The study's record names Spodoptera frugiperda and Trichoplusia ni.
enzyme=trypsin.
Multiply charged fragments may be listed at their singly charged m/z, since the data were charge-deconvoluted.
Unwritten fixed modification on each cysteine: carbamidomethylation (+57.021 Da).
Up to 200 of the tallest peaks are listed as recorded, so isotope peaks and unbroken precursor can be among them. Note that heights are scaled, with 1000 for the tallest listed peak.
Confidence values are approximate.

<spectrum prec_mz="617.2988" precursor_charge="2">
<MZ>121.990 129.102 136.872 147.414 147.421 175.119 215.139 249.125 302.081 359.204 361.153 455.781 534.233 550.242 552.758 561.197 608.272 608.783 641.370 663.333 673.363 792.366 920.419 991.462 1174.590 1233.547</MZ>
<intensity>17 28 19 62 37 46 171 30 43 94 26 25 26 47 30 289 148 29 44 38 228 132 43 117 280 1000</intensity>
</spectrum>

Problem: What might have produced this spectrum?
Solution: EIAQELNCTR
Confidence: 99%

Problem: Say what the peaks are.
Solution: 175.12 y1 | 215.14 a2 | 550.24 y4 | 608.78 precursor-NH3²⁺ | 663.33 y5 | 792.37 y6 | 920.42 y7 | 991.46 y8

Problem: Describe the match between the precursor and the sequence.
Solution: The calculated value is m/z 617.2982, and the resulting error is +0.9 ppm.